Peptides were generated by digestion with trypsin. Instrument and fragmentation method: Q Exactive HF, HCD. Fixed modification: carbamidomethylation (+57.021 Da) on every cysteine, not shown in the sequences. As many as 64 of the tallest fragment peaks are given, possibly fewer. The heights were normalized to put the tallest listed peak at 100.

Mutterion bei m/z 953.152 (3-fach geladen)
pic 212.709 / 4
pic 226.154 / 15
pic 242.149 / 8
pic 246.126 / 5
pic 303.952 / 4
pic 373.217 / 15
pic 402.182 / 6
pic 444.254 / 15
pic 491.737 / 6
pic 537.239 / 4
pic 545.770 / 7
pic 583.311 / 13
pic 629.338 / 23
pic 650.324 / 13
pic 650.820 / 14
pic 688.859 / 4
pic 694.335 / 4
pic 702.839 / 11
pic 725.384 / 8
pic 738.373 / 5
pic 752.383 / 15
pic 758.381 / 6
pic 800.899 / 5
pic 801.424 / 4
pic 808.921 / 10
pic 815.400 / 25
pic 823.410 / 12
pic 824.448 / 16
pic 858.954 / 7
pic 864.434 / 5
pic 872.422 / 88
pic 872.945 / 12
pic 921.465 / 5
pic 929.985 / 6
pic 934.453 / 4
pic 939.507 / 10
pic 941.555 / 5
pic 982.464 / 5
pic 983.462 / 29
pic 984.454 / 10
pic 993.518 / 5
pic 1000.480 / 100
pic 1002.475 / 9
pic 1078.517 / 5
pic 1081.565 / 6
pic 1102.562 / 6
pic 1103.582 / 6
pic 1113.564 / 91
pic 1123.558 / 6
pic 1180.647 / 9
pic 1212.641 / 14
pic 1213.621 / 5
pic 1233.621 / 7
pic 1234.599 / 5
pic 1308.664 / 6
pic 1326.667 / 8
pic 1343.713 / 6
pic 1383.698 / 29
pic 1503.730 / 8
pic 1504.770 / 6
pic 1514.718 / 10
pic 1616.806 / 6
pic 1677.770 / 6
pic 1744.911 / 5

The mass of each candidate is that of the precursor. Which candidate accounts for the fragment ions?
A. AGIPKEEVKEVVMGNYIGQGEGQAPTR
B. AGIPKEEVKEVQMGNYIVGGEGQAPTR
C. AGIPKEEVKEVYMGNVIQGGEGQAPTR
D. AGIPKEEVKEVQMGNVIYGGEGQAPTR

It is C, AGIPKEEVKEVYMGNVIQGGEGQAPTR. Matched fragment ions of the b and y series: 15 for A, 13 for B, 23 for C and 13 for D.

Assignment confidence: 99%
Peak assignments:
226.154	internal PK
242.149	b3
373.217	y3
402.182	internal MGNV
444.254	y4
491.737	y10-H2O++
629.338	y6
725.384	b7
758.381	y7
815.400	y8
823.410	b15++
824.448	b8
864.434	b16-NH3++
872.422	y9
872.945	b16++
982.464	y10-H2O
983.462	y10-NH3
993.518	b18++
1000.480	y10
1113.564	y11
1180.647	b11
1212.641	y12
1234.599	b24-NH3++
1308.664	y24++
1326.667	y13
1343.713	b12
1383.698	y14
1514.718	y15
1677.770	y16
1744.911	b16